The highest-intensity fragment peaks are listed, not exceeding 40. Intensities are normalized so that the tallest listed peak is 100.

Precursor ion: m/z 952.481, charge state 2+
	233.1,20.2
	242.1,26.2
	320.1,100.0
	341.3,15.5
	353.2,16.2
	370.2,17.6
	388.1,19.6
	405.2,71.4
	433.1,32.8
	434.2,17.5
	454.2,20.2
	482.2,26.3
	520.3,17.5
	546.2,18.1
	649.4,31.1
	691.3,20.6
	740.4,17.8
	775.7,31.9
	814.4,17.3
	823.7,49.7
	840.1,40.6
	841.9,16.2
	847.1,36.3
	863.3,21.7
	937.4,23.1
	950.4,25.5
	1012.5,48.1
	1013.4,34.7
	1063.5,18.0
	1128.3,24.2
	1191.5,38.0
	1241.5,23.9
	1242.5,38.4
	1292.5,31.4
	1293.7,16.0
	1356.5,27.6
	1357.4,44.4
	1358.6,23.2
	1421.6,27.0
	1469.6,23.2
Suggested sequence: LQQLETQLSTAQEMQR, 99%
Calculated monoisotopic mass: 1902.9469 Da; Matched intensity: 27%; Backbone bonds with an ion: 10 of 15; From protein: Type III restriction enzyme, res subunit (Tery_2422, Q112D5); Protein positions: 155-170; Species: Trichodesmium erythraeum; Residues whose order the peaks leave open: L1-Q2, T10-A11, Q12-E13, M14-R16
Explained peaks: 434.2 -> y3 | 691.3 -> y5 | 863.3 -> y7 | 950.4 -> y8 | 1063.5 -> y9 | 1191.5 -> y10 | 1292.5 -> y11 | 1421.6 -> y12 | 242.1 -> b2 | 370.2 -> b3 | 546.2 -> y4-NH3 | 353.2 -> b3-NH3 | 937.4 -> b8-NH3 | 1293.7 -> y11 13C

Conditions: Organism: Trichodesmium erythraeum IMS101. Conditions of this sample: strain: IMS101. The sample was digested using trypsin. Data were collected on Orbitrap Fusion. MS2 resolution: low (0.5 m/z tolerance).